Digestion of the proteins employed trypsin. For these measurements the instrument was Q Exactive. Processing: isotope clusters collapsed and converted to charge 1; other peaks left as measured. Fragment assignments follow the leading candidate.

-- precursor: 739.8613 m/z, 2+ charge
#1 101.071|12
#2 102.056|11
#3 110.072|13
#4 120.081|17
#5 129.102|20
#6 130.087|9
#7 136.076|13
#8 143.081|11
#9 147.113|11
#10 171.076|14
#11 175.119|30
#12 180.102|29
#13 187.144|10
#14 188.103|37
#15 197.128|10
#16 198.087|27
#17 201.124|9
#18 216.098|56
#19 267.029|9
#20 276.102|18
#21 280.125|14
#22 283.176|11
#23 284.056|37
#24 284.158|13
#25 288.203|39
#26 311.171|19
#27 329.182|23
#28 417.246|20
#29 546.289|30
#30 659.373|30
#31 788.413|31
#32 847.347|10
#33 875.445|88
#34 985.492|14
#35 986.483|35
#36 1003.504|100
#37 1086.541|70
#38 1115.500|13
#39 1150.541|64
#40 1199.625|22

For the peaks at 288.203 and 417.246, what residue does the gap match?
The peaks are 129.043 apart, matching glutamate (E) with residue mass 129.043.

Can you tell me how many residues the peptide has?
12 residues.

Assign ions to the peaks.
101.07 [imm(Q)], 102.06 [imm(E)], 175.12 [y1+], 188.10 [a2+], 198.09 [b2-H2O+], 216.10 [b2+], 276.10 [int. M[+15.9949]Q], 288.20 [y2+], 311.17 [b3-H2O+], 329.18 [b3+], 417.25 [y3+], 546.29 [y4+], 659.37 [y5+], 788.41 [y6+], 875.45 [y7+], 985.49 [y8-H2O+], 986.48 [y8-NH3+], 1003.50 [y8+], 1086.54 [y9-CH4SO+], 1150.54 [y9+], 1199.63 [y10-CH4SO+]

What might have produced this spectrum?
NTLM[+15.9949]QSEIEELR
Conf.: high, 99%